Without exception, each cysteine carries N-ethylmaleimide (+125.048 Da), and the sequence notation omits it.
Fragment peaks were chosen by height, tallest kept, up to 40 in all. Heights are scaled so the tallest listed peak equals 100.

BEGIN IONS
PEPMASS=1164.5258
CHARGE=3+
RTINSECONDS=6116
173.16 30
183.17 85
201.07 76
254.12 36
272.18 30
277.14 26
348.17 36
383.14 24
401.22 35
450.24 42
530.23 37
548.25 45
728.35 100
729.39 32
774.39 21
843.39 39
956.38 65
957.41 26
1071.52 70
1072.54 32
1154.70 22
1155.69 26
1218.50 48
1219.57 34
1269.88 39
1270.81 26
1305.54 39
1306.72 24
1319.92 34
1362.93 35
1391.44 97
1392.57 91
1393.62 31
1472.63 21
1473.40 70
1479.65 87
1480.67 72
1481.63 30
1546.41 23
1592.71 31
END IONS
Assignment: (ac)-SAAEM(ox)YGSVTEHPSPSPLLSSSFDLDYDFQR (less likely, 25%)
Neutral mass: 3490.556 Da
Ion assignments:
173.16	a2
201.07	b2
254.12	b3-H2O
272.18	b3
383.14	b4-H2O
401.22	b4
450.24	y3
530.23	b5-H2O
548.25	b5
728.35	y5
729.39	y5 M+1
843.39	y6
956.38	y7
957.41	y7 M+1
1071.52	y8
1072.54	y8 M+1
1154.70	y20(2+)
1218.50	y9
1219.57	y9 M+1
1269.88	y22(2+)
1305.54	y10
1306.72	y10 M+1
1362.93	y24(2+)
1391.44	y25(2+)
1392.57	y11
1393.62	y11 M+1
1472.63	y26(2+)
1479.65	y12
1480.67	y12 M+1
1546.41	y27(2+)
1592.71	y13

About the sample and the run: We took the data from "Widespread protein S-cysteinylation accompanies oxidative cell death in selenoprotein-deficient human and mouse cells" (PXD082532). Species listed for the study: Homo sapiens and Mus musculus. Experimental condition: extract: in-gel tryptic digest. Peptides were generated by digestion with trypsin. Data were collected with HCD fragmentation on Orbitrap Fusion Lumos. Fragment m/z values are accurate only to about 0.5.